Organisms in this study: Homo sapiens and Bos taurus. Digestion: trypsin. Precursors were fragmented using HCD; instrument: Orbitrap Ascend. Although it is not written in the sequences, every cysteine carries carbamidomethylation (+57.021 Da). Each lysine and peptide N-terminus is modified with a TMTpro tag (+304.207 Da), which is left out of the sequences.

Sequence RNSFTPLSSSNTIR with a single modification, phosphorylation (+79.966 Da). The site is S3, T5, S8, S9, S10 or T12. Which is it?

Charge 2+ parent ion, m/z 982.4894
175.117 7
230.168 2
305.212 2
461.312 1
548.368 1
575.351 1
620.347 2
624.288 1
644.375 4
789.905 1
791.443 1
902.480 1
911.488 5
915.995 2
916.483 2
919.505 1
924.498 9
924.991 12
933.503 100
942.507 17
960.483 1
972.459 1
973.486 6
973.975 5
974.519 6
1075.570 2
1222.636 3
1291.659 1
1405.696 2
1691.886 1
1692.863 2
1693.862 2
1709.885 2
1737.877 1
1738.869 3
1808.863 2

Agreement with y10 at 1075.570 and y11 at 1222.636 is found for S3 but not for T5. The site that agrees with y9 at 974.519, y10 at 1075.570 and y11 at 1222.636 is S3 and not S8. A modification at S3 accounts for y9 at 974.519, y10 at 1075.570 and y11 at 1222.636, whereas one at S9 does not. The site is S3, that is, RNS(ph)FTPLSSSNTIR.

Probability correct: 99%
Annotated peaks:
* 175.117 = y1
* 305.212 = whole tag
* 461.312 = b1
* 575.351 = b2
* 644.375 = b3-H3PO4
* 789.905 = b12-H3PO4++
* 791.443 = b4-H3PO4
* 933.503 = prec-H3PO4++
* 972.459 = b5-H2O
* 973.486 = prec-H2O++
* 973.975 = prec-NH3++
* 974.519 = y9
* 1075.570 = y10
* 1222.636 = y11
* 1291.659 = y12-H3PO4
* 1405.696 = y13-H3PO4
* 1691.886 = b13-H3PO4